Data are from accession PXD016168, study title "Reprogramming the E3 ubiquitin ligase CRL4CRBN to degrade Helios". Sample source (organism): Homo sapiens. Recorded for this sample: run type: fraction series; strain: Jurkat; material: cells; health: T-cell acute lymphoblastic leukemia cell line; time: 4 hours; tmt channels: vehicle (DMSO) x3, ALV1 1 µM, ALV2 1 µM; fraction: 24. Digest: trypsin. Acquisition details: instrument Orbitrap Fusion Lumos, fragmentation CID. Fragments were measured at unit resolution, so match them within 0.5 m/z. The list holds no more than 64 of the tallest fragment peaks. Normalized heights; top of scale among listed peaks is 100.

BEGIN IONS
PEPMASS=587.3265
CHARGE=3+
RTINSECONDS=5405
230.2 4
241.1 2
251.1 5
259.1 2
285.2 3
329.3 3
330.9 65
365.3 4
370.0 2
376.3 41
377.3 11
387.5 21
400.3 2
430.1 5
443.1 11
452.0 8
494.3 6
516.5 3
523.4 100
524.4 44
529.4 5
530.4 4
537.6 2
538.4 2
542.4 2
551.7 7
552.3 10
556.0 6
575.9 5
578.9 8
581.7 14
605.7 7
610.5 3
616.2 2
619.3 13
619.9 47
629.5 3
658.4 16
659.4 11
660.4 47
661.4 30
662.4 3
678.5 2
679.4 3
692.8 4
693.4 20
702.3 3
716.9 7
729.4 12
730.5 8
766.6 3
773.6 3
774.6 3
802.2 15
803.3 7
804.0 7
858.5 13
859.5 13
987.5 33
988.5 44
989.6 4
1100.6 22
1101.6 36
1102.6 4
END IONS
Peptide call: (tmt)-VAEEAEEIHFK(tmt)
Confidence in the match: very strong, 99%
Mods: a TMT 6/10/11-plex tag on the N-terminus and a TMT 6/10/11-plex tag on K11; Molecular formula: C74[13C]8H128N16[15N]2O24; Theoretical neutral mass: 1758.9558 Da; Precursor mass error: +1.1 ppm; Source protein: Serine/threonine-protein kinase Nek4 (NEK4, P51957); Location: 752-762; Taxon: Homo sapiens; Observed mass: 1758.958 Da
Assigned peaks: 523.4 -> y2; 330.9 -> y3^2; 660.4 -> y3; 524.4 -> y2+i; 376.3 -> y1; 987.5 -> b7; 1100.6 -> b8; 387.5 -> y4^2; 658.4 -> b4; 581.7 -> parent-H2O^3; 858.5 -> b6; 619.3 -> b9^2; 729.4 -> b5; 377.3 -> y1+i; 452.0 -> y5^2; 494.3 -> b7^2; 529.4 -> b3; 365.3 -> b5^2; 692.8 -> b10^2; 329.3 -> b1; 773.6 -> y4; 516.5 -> y6^2; 400.3 -> b2